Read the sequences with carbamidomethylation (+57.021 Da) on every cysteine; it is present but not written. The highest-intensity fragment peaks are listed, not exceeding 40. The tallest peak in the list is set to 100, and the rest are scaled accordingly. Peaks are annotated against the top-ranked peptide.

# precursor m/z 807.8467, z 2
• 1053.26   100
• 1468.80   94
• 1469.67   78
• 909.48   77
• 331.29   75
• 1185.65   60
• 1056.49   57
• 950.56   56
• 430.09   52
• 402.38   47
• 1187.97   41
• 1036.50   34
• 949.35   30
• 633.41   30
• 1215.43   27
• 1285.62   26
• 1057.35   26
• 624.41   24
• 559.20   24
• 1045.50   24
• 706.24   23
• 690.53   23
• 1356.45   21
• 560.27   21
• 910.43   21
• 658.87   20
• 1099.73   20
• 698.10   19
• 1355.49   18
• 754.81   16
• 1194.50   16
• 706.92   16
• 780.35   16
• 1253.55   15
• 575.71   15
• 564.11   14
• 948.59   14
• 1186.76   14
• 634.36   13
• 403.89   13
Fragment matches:
| m/z | ion |
|---|---|
| 402.38 | y4+ |
| 633.41 | y6+ +AC |
| 780.35 | y7+ +M[Oxidation] |
| 909.48 | y8+ +E |
| 1056.49 | y9+ +F |
| 1185.65 | y10+ +E |
| 706.92 | y12++ +QV |
| 430.09 | b3+ +[Acetyl]-CQV |
| 559.20 | b4+ +E |
| 706.24 | b5+ +F |
| 1053.26 | b8+ +EM[Oxidation]A |
| 1355.49 | b11+ +CAA |
| 1468.80 | b12+ +I |
| 698.10 | y12-H2O++ |
| 1036.50 | b8-NH3+ |
| 331.29 | y3+ or b2+ |
| 634.36 | y6+ 13C |
| 910.43 | y8+ 13C |
| 1057.35 | y9+ 13C |
| 1186.76 | y10+ 13C |
| 1469.67 | b12+ 13C |
Sequence: [Acetyl]-CQVEFEM[Oxidation]ACAAIK
Reliability: 0.90
Formula: C67H107N17O23S3; Share of listed intensity explained: 67%; Bond coverage: 10 of 12; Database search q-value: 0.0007; Stretches of unproven order: Q2-V3

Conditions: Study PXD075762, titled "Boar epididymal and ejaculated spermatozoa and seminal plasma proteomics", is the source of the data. Sample source (organism): Sus scrofa domesticus. Sample details: strain: Pietrain; material: epididymal spermatozoa; health: mature fertile; fraction: gel band 19; extract: SDS extraction, SDS-PAGE in-gel tryptic digest. Digestion of the proteins employed trypsin. Instrument and fragmentation method: LTQ Orbitrap Velos, CID. Fragments were measured at unit resolution, so match them within 0.5 m/z.